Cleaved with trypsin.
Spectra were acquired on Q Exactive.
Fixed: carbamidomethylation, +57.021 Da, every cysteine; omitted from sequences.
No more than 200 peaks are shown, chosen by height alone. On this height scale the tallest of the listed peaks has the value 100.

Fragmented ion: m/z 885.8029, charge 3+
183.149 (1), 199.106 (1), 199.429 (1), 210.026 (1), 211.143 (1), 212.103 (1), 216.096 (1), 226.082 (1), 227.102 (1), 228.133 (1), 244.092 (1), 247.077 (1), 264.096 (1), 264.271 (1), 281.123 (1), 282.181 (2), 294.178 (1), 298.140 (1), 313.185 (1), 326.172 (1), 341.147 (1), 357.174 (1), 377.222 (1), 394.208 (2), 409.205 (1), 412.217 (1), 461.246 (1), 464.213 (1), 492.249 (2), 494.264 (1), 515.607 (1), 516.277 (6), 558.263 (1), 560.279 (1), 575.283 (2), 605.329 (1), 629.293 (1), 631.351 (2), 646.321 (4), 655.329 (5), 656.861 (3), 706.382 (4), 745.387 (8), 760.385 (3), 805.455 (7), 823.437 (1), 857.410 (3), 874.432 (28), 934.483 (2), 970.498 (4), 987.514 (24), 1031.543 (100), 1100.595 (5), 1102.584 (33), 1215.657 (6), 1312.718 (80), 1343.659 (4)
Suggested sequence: NPSLYAVELINEPLAPEVTLDMVK
Posterior probability: 99%
Modified residues: none
Elemental formula: C120H195N27O38S
Calculated monoisotopic mass: 2654.3877 Da
Share of listed intensity explained: 96%
Measured neutral mass: 2654.387 Da
Order not fixed by the main ion series: N1-P2, S3-L4, N11-E12, M22-K24
Matched peaks: 183.149 is internal-PL-CO, 199.106 is internal-EP-CO, 211.143 is internal-PL, 212.103 is b2, 216.096 is internal-NE-CO, 226.082 is internal-NE-H2O, 227.102 is internal-EP, 228.133 is internal-IN, 244.092 is internal-NE, 247.077 is internal-DM, 281.123 is b3-H2O, 282.181 is internal-PLA, 298.140 is internal-APE, 326.172 is internal-PEV, 341.147 is internal-NEP, 377.222 is y3, 394.208 is b4-H2O, 412.217 is b4, 492.249 is y4, 516.277 is y9²⁺, 558.263 is b5-NH3, 575.283 is b5, 605.329 is y5, 629.293 is b6-NH3, 646.321 is b6, 655.329 is internal-PEVTLD, 656.861 is y12²⁺, 706.382 is y6, 745.387 is b7, 805.455 is y7, 857.410 is b8-NH3, 874.432 is b8, 934.483 is y8, 970.498 is b9-NH3, 987.514 is b9, 1031.543 is y9, 1100.595 is b10, 1102.584 is y10, 1215.657 is y11, 1312.718 is y12